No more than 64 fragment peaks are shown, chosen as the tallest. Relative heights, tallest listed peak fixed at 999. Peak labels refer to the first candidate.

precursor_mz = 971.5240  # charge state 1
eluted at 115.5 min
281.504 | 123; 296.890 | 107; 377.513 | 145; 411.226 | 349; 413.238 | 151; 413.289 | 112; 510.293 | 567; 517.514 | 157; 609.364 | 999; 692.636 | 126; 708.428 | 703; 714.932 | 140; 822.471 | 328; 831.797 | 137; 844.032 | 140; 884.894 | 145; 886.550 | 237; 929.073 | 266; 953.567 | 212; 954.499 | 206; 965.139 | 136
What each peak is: b4 (411.226) | b5 (510.293) | b6 (609.364) | b7 (708.428) | b8 (822.471) | prec-NH3 (954.499) | int. VDVV (413.238)
Match: VPVDVVVNM, probability 99%
Modifications: none
Error: +1.0 ppm
Explained intensity: 60%
Bonds covered: 5 of 8
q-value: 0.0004
From protein: Fatty acyl-CoA reductase 1 (FAR1, Q8WVX9)
Location: 276-284

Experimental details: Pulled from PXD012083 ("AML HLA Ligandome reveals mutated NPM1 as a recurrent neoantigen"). Sample species: Homo sapiens. Conditions of this sample: material: peripheral blood mononuclear cells; clinical group: acute myeloid leukemia; extract: HLA-bound peptides (immunoprecipitation). Digestion protocol: none (no protease). Tandem mass spectra were obtained by CID.